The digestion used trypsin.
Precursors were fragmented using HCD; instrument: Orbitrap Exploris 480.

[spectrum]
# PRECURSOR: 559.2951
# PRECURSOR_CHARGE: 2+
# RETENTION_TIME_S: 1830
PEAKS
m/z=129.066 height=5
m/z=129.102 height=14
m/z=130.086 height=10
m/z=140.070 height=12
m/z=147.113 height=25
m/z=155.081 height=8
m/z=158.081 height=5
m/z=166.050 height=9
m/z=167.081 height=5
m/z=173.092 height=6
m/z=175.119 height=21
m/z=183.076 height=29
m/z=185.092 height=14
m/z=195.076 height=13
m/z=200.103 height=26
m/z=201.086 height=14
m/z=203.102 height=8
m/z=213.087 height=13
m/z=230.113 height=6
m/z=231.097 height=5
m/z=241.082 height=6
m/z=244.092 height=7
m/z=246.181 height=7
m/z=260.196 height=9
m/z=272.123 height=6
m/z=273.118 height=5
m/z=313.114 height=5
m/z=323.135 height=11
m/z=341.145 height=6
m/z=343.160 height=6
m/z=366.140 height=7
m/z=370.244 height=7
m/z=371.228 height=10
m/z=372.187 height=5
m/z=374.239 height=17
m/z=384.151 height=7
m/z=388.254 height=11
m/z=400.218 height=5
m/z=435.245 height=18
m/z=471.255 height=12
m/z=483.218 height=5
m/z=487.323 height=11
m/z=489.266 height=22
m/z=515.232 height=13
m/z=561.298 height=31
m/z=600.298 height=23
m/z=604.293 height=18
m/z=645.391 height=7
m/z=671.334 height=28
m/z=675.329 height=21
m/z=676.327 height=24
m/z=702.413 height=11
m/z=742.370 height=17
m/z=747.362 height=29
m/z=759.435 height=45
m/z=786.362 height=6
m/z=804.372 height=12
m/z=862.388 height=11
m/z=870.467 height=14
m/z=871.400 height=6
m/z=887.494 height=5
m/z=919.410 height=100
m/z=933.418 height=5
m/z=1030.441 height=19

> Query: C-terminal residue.
The residue is lysine (K).

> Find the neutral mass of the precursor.
M = (m/z − 1.00728) × 2 = 1116.576 Da.

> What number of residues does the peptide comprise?
Peptide length = 11 residues.

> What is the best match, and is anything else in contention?
- ETQGGSAVQLK 0.99

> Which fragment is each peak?
y1-H2O+ (129.102), y1-NH3+ (130.086), y1+ (147.113), a2+ (203.102), b2-H2O+ (213.087), b2+ (231.097), y2+ (260.196), internal GGSA (273.118), b3-H2O+ (341.145), y3-H2O+ (370.244), y3-NH3+ (371.228), y3+ (388.254), y9-H2O++ (435.245), y4+ (487.323), y6+ (645.391), y7+ (702.413), y8+ (759.435), y9-NH3+ (870.467), y9+ (887.494)

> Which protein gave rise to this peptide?
C2H2-type domain-containing protein (AXG93_2294s1380, A0A176WEI8), residues 193 to 203.